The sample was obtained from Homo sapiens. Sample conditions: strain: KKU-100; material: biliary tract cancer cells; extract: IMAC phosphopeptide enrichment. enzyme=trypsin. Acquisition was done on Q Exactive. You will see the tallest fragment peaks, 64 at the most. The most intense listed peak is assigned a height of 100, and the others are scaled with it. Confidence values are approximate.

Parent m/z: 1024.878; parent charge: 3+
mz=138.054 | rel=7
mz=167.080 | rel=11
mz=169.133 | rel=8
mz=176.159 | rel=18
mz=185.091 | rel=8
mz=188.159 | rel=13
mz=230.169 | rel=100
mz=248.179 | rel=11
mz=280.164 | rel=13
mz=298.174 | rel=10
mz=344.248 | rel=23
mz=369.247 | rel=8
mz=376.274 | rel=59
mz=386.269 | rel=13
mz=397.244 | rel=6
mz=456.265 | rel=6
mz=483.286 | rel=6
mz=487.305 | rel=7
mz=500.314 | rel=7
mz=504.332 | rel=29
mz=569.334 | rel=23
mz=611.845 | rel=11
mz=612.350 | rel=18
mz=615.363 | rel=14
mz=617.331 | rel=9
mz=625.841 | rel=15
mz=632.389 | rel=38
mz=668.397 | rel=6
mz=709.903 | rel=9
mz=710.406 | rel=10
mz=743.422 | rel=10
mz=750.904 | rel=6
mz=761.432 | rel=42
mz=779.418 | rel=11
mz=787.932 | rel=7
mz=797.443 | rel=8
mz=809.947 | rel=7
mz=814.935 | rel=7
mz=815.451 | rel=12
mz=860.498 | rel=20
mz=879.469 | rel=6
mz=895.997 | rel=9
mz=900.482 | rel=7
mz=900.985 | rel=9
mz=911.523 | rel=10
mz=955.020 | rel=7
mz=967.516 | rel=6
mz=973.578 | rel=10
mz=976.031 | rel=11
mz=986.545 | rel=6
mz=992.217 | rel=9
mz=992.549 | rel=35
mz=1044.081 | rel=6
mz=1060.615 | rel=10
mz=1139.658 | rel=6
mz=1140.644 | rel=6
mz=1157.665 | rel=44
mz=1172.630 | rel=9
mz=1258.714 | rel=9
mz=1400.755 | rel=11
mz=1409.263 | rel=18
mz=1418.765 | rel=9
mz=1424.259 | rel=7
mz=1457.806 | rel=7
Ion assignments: 376.274 [y1], 504.332 [y2], 632.389 [y3], 761.432 [y4], 860.498 [y5], 973.578 [y6], 1060.615 [y7], 1157.665 [y8], 1258.714 [y9], 1457.806 [y12], 386.269 [b1], 500.314 [b2], 615.363 [y3-NH3], 743.422 [y4-H2O], 1139.658 [y8-H2O], 1140.644 [y8-NH3], 483.286 [b2-NH3], 569.334 [b3-H3PO4], 668.397 [b4-H3PO4], 797.443 [b5-H3PO4], 625.841 [b9-H3PO4 2+], 787.932 [b13-H3PO4 2+], 992.217 [precursor-H3PO4 3+], 167.080 [PS-H2O internal], 185.091 [PS internal], 280.164 [PSL-H2O internal], 298.174 [PSL internal], 397.244 [PSLV internal], 230.169 [whole tag]
Possible sequences:
#1 [+229.1629]-RNS[+79.9663]VERPAEPVAGAATPSLVEQQK[+229.1629] | high
Elemental formula: C123[13C]8H221N36[15N]2O44P; Calculated monoisotopic mass: 3071.6171 Da; Protein match: Death-inducer obliterator 1 (DIDO1, Q9BTC0); Location: 1454-1477